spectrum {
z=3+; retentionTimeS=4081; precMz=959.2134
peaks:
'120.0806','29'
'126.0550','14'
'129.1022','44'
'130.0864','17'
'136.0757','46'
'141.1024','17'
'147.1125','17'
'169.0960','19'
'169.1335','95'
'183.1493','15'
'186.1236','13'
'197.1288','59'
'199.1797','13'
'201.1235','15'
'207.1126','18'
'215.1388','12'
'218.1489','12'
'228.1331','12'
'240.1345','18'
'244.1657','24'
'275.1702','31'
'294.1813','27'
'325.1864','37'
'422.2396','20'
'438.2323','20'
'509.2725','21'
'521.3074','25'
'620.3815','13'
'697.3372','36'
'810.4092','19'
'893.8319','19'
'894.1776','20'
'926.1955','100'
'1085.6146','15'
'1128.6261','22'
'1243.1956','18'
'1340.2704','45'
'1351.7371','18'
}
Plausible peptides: {"VPPVQVSPLIKFGRYSALIIGMAYGAK": "90%"}
Modifications: none | Monoisotopic mass: 2874.6194 Da | Precursor error: -0.3 ppm | Bonds covered: 12 of 26 | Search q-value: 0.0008 | Species: Mus musculus | Stretches of unproven order: V4-Q5, S7-I19, G21-M22
Peak identities:
- 147.1125: y1 +K
- 218.1489: y2 +A
- 275.1702: y3 +G
- 438.2323: y4 +Y
- 509.2725: y5 +A
- 697.3372: y7 +GM
- 810.4092: y8 +I
- 1128.6261: y21(2+)
- 1340.2704: y25(2+)
- 926.1955: y26(3+) +P
- 197.1288: b2 +VP
- 294.1813: b3 +P
- 521.3074: b5 +VQ
- 620.3815: b6 +V
- 129.1022: y1-H2O
- 130.0864: y1-NH3
- 201.1235: y2-NH3
- 169.1335: a2
- 228.1331: VQ internal
- 325.1864: PVQ internal
- 422.2396: PPVQ internal
- 120.0806: F immonium
- 136.0757: Y immonium

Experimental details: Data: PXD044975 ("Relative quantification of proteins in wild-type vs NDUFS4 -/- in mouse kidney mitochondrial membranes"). The sample was obtained from Mus musculus. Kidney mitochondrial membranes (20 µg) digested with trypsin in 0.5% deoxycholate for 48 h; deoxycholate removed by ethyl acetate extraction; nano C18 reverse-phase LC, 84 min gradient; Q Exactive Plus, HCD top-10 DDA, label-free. Sample details: material: kidney mitochondrial membranes; genotype: Ndufs4 knockout (-/-); health: Leigh syndrome model; time: age 4-5 weeks. The digesting enzyme was trypsin. Ion dissociation was performed by HCD.